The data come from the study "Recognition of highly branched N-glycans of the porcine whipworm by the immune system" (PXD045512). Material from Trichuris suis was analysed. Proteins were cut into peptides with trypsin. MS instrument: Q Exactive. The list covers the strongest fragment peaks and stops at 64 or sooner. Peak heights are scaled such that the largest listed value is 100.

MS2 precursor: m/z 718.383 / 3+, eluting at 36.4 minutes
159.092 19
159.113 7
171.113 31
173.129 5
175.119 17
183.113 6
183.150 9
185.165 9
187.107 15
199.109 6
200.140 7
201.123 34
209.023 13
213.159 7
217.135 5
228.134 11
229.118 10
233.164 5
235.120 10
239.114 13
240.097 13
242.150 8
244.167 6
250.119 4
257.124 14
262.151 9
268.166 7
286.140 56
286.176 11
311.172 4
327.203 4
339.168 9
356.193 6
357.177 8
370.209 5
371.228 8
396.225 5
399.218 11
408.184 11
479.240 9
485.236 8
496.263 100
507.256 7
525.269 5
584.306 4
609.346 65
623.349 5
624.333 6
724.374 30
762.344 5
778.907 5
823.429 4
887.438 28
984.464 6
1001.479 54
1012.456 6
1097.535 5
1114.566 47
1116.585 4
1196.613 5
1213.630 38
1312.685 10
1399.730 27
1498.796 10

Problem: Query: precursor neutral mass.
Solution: It comes to 2152.127 Da, via (m/z − 1.00728) × 3.

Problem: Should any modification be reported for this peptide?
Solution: No modifications to list.

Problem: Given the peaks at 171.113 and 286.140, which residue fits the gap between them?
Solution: The residue mass of aspartate (D) is 115.027, which matches the gap of 115.027.

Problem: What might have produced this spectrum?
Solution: GIDIQQVSVVINYDIPHSR
Conf.: almost certain

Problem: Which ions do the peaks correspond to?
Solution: 496.263 -> y_4, 609.346 -> y_5, 286.140 -> b_3, 1001.479 -> y_8, 1114.566 -> y_9, 1213.630 -> y_10, 201.123 -> ID-CO internal, 171.113 -> b_2, 724.374 -> y_6, 887.438 -> y_7, 1399.730 -> y_12, 175.119 -> y_1, 187.107 -> VS internal, 257.124 -> QQ internal, 286.176 -> VSV internal, 228.134 -> QV internal, 235.120 -> PH internal, 1498.796 -> y_13, 229.118 -> ID internal, 185.165 -> VI-CO internal, 479.240 -> y_4-NH3, 262.151 -> y_2, 357.177 -> DIQ internal, 242.150 -> IQ internal, 485.236 -> DIQQ internal, 268.166 -> VSV-H2O internal, 159.113 -> VS-CO internal, 213.159 -> VI internal, 200.140 -> QV-CO internal, 356.193 -> QQV internal, 1097.535 -> y_9-NH3, 370.209 -> IQQ internal, 1196.613 -> y_10-NH3, 823.429 -> b_8-H2O, 327.203 -> VIN internal

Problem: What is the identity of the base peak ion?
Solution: m/z 496.263 is due to y_4, that is, the last 4 residues (PHSR), charge 1+.

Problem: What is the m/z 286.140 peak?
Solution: The ion at m/z 286.140 is b_3, corresponding to the first 3 residues (GID), charge 1+.

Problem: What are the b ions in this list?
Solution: b2 and b3.

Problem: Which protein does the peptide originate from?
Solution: Dolichyl-diphosphooligosaccharide--protein glycosyltransferase subunit 2 (M513_10335, A0A085LUY4), residues 353 to 371 (not unique: other genes encoding it, 1).